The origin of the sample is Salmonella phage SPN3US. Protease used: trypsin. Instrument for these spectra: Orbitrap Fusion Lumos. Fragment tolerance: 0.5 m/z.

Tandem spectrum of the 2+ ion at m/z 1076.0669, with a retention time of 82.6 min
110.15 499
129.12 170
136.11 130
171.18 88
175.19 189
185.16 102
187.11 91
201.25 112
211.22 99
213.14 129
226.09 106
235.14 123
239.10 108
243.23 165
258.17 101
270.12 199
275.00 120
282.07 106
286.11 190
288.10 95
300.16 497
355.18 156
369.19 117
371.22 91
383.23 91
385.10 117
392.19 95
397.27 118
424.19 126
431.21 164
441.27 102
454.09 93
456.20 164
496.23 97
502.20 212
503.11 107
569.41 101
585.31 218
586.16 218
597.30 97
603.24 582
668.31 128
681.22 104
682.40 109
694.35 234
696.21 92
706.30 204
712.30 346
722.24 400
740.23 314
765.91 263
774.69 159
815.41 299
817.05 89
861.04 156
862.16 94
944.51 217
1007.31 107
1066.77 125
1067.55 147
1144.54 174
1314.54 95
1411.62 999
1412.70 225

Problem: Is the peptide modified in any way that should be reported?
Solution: The answer is no.

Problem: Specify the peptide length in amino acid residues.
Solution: It contains 20 residues.

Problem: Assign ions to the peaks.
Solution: Imm-H (110.15), y1 (175.19), b2 (187.11), y2-H2O (258.17), b3-H2O (282.07), b3 (300.16), b4 (431.21), b5 (502.20), y5-H2O or b6-H2O (585.31), b6 or y5 (603.24), y13++ (706.30), a7 (712.30), b7-H2O (722.24), b7 (740.23), y7 (815.41), y16++ (861.04), y8 (944.51), b10 (1007.31), y10 (1144.54), y13 (1411.62), y13 M+1 (1412.70)

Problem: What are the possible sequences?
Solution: DALMATHPGLTVELVPMVTR
ID confidence: 99%

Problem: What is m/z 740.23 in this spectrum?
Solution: The peak at m/z 740.23 comes from b7, that is, the first 7 residues (DALMATH), charge 1+.

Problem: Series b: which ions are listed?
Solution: b2, b3, b4, b5, b7 and b10.

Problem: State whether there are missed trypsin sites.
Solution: Count: 0.

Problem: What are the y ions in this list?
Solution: y1, y7, y8, y10, y13 and y16.